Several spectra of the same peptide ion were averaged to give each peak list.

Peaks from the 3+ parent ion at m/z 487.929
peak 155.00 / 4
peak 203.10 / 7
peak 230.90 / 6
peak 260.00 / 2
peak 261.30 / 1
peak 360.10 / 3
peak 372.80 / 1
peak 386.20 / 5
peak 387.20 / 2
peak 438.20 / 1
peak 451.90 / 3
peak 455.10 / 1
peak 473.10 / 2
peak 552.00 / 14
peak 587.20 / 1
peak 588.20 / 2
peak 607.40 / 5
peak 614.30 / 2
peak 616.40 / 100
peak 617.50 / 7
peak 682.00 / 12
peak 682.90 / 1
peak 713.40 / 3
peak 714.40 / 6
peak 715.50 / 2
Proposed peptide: VMELSSAAQEKIR
Posterior probability: 0.99
Modified residues: none; Elemental formula: C61H108N18O21S; Monoisotopic mass: 1460.7657 Da; Source protein: Apolipoprotein B (APOB, P11682); Residues: 263-275
Ions assigned: 451.90 is y8++; 552.00 is y10++; 616.40 is y11++; 682.00 is y12++; 230.90 is b2; 360.10 is b3; 473.10 is b4; 607.40 is y11-H2O++; 386.20 is b8-H2O++; 203.10 is a2

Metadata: Sample species: Gallus gallus. For these spectra the fragmentation method was CID. Low-resolution MS/MS; allow 0.5 m/z on fragment masses.